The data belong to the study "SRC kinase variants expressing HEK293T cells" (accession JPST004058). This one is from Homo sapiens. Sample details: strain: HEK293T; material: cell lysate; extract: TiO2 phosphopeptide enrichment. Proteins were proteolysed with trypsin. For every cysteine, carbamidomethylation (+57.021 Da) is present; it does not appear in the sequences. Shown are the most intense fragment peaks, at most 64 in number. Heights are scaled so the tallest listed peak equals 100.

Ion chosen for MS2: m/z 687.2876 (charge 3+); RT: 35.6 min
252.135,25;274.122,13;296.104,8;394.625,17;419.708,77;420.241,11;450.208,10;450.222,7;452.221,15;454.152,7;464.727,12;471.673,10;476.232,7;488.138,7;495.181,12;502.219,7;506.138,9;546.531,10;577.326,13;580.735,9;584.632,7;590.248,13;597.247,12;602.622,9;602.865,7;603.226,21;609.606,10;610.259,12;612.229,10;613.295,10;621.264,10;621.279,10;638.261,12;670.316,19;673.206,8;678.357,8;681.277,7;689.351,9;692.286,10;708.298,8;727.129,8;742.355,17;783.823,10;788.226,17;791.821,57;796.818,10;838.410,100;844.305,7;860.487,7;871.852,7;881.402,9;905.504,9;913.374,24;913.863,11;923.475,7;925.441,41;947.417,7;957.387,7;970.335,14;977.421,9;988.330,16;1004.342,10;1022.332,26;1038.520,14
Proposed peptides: {"FSGWY(+79.97)DADLSPAGHEEAK": "99%"}
Calculated monoisotopic mass: 2058.8361 Da
Error: +2.4 ppm
Explained intensity: 47%
Bond coverage: 11 of 17
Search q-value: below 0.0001
Protein: Phosphoglycerate mutase 1 (PGAM1, P18669)
Location: 22-39
Order taken from the database: Y5-D8, P11-A12, E15-A17
Peaks accounted for:
- 274.122: b3-H2O
- 419.708: y8++
- 476.232: y4
- 590.248: y15+++
- 613.295: y5
- 621.264: internal PAGHEE
- 638.261: y17+++
- 670.316: y6
- 681.277: p-H2O+++
- 791.821: y14++
- 838.410: y8
- 913.374: y16++
- 925.441: y9
- 957.387: b17++
- 1022.332: b8
- 1038.520: y10